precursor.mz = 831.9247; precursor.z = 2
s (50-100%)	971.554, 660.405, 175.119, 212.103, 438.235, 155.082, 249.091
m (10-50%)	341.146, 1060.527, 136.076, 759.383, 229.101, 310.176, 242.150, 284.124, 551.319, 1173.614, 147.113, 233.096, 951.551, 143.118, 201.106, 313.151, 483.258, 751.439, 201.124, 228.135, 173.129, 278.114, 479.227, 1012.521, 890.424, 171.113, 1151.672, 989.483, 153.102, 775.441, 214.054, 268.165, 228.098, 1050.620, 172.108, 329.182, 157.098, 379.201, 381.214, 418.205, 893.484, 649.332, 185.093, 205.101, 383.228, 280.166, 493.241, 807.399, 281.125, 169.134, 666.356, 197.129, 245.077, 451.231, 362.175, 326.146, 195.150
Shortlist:
1) TM(ox)LQIAVMPMLNER (confident, 99%)
Modifications: oxidation on M2
Chemical formula: C70H123N19O21S3
Monoisotopic mass: 1661.8303 Da
Mass error: +2.7 ppm
Explained intensity: 19%
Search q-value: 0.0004
Protein match: Phospholipid transfer protein (PLTP, F7CR03)
Location: 467-480
Species: Equus caballus
Residues the ladder does not order: T1-M2, P9-L11, N12-E13
Annotated peaks:
y1 175.119
b2 249.091
y9 1060.527
y6 759.383
y10 1173.614
y7 890.424
y8 989.483
y3 418.205
b2-CH4SO 185.093
b3 362.175
Likely also present: GPGEGLTVTVSLIGAYK/2 at m/z 831.46, with y1 147.113, b2 155.082, b3 212.103, y2 310.176, b4 341.146, y3 381.214, y4 438.235, y5 551.319, y7 751.439, y9 951.551, y10 1050.620, y11 1151.672

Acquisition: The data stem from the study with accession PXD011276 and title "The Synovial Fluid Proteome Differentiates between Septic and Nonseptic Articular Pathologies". Species sampled: Equus caballus. For digestion, trypsin was used. Measurements were performed with Q Exactive as the instrument.